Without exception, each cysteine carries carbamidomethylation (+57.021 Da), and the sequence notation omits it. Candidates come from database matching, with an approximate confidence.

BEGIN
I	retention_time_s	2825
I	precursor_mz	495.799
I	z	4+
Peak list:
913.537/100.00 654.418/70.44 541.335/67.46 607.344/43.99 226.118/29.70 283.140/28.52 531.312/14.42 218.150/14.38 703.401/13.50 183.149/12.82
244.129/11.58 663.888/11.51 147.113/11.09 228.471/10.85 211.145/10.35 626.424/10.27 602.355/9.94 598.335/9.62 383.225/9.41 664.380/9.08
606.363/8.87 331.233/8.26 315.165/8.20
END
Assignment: KELLGIIGDKPITAAELAK 99%
Formula: C90H158N22O27
Calculated monoisotopic mass: 1979.1667 Da
Protein match: M16 family peptidase (CCNA_02661, A0A0H3CB39)
Residues: 820-838
Species: Caulobacter vibrioides
Measured neutral mass: 1979.167 Da
Stretches of unproven order: K1-G5, G8-K10, P11-I12, A15-E16
Peak annotations: 147.113 [y1], 183.149 [int PI-CO], 211.145 [int PI], 218.150 [y2], 244.129 [int DK], 331.233 [y3], 531.312 [y5], 541.335 [b5], 598.335 [y12-H2O(2+)], 602.355 [y6], 607.344 [y12(2+)], 626.424 [a6], 654.418 [b6], 663.888 [y13(2+)], 703.401 [y7], 913.537 [y9]

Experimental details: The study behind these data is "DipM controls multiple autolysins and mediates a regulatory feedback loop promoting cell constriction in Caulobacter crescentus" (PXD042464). The analysed material came from Caulobacter vibrioides. The sample: strain: NA1000 derivative; material: cells; extract: anti-FLAG co-immunoprecipitation after formaldehyde crosslinking. Enzymatic digestion was performed using trypsin. Which instrument and fragmentation? Q Exactive Plus and HCD.